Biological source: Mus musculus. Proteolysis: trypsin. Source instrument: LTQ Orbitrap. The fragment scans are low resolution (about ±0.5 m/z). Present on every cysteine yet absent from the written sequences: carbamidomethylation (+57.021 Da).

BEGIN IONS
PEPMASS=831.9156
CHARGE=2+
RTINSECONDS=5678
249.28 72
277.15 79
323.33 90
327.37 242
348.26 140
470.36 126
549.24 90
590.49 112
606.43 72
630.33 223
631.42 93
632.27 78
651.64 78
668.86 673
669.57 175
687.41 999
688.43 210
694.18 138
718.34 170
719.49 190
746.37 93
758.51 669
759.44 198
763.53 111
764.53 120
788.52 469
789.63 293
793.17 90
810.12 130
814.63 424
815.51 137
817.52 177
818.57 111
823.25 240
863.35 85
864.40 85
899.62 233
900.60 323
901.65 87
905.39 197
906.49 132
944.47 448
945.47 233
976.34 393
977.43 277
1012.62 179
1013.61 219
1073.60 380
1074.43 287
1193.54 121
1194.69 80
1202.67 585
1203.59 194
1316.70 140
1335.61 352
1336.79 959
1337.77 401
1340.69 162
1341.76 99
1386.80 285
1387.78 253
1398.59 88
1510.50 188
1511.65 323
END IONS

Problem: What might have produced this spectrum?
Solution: YIALEEWAGCFGIK(+6.02) [very high]

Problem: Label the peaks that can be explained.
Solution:
y3 323.33
y4 470.36
y5 630.33
y6 687.41
y7 758.51
y8 944.47
y9 1073.60
y10 1202.67
y12 1386.80
y12^2 694.18
b2 277.15
b3 348.26
b5 590.49
b6 719.49
b7 905.39
b8 976.34
b10 1193.54
b11 1340.69
precursor-H2O^2 823.25
y5+i 631.42
y6+i 688.43
y7+i 759.44
b7+i 906.49
y8+i 945.47
b8+i 977.43
y9+i 1074.43
b10+i 1194.69
y10+i 1203.59
b11+i 1341.76
y12+i 1387.78

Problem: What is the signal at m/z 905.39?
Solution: The peak at m/z 905.39 is b7: the first 7 residues (YIALEEW), charge 1+.

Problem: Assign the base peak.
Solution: What appears at m/z 687.41 is y6, namely the last 6 residues (GCFGIK), charge 1+.